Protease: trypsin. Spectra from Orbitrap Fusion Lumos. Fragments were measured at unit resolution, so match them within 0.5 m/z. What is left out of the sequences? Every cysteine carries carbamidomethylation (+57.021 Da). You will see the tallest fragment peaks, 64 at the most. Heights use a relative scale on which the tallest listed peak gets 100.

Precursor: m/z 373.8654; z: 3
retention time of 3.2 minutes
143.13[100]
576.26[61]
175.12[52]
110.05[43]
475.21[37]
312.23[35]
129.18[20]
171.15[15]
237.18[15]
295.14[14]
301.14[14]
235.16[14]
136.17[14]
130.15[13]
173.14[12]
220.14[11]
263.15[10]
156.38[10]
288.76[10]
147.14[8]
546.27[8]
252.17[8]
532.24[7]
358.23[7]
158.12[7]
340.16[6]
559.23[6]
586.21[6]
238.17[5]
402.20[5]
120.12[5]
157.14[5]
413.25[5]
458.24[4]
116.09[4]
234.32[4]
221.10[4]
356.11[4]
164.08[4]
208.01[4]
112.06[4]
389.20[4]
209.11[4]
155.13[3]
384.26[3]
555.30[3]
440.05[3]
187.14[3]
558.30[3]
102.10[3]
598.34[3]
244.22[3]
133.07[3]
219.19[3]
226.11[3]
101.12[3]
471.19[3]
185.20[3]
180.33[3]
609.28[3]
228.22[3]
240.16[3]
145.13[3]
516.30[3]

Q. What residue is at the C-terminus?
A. K = lysine.

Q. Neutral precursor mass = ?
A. 1118.574 Da, which is the difference m/z − 1.00728 multiplied by 3.

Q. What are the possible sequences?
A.
1) QKM[Oxidation]AGLEAQK, 0.90

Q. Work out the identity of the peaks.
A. 147.14 y1 | 295.14 y5 2+ | 532.24 b5 | 129.18 b2 2+ or y1-H2O | 475.21 y4 or b4

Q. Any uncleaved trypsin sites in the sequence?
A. 1 altogether: after K2.

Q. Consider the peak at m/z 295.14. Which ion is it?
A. The ion observed at m/z 295.14 is y5 2+. It represents the last 5 residues (LEAQK), charge 2+.

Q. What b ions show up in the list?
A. b5.